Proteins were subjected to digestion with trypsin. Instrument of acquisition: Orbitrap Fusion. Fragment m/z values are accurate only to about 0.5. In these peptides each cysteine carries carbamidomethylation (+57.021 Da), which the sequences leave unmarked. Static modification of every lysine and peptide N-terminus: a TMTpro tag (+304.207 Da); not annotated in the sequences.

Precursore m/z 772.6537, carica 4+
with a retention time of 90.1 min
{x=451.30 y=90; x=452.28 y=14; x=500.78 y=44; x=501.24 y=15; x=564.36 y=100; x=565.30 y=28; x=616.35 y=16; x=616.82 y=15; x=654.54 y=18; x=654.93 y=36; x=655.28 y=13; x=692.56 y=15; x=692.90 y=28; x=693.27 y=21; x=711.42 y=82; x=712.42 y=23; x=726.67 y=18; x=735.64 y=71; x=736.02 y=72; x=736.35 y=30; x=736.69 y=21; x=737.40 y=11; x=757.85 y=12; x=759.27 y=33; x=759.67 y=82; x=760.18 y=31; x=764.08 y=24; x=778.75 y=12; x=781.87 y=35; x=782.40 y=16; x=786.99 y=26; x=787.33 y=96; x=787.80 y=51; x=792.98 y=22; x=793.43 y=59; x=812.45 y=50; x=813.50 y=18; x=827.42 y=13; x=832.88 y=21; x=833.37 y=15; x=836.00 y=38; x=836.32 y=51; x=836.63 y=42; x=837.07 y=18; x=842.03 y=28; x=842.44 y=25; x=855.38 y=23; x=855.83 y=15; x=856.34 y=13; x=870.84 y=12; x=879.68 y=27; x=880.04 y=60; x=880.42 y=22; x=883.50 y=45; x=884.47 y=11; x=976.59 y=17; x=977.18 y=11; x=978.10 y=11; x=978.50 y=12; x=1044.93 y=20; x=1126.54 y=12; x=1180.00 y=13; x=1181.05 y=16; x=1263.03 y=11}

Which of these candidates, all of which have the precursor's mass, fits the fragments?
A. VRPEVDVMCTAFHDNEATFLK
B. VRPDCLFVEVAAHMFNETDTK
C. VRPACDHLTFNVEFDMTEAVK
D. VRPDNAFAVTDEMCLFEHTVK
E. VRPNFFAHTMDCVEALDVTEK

Best fit: A
Match counts for b and y ions: 19 for A, 4 for B, 8 for C, 4 for D and 5 for E.

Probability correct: 99%
Matched peaks: 564.36 is y2, 451.30 is y1, 759.67 is b17³⁺, 711.42 is y3, 736.02 is b16³⁺, 880.04 is b20³⁺, 812.45 is y4, 883.50 is y5, 500.78 is b6²⁺, 654.93 is b14³⁺, 781.87 is b11²⁺, 565.30 is y2+i, 712.42 is y3+i, 855.38 is b12²⁺, 1044.93 is y15²⁺, 813.50 is y4+i, 452.28 is y1+i, 1180.00 is b18-H2O²⁺, 1126.54 is y7, 884.47 is y5+i, 1263.03 is b19²⁺